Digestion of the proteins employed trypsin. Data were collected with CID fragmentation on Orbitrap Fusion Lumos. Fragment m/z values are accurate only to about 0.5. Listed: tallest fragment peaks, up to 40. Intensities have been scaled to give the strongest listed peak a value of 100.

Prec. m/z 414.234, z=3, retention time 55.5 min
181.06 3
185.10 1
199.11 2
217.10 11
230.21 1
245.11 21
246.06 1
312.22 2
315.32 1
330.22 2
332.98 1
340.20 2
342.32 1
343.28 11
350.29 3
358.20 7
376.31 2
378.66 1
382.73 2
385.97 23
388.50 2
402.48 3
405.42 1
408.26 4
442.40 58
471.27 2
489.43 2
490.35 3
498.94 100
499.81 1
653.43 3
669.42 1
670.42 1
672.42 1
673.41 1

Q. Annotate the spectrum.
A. 350.29 (y3^2); 385.97 (y4^2); 442.40 (y5^2); 498.94 (y6^2); 245.11 (b2); 358.20 (b3); 340.20 (b3-H2O); 217.10 (a2)

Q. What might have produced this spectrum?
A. DEIIAWHK[TMT6plex] - firm

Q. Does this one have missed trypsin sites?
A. No missed sites.

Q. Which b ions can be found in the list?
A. b2 and b3.

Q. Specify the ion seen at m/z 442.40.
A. At m/z 442.40: y5^2, corresponding to the last 5 residues (IAWHK), charge 2+.

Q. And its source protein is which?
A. Transformation/transcription domain-associated protein (TRRAP, Q9Y4A5), residues 3776 to 3783.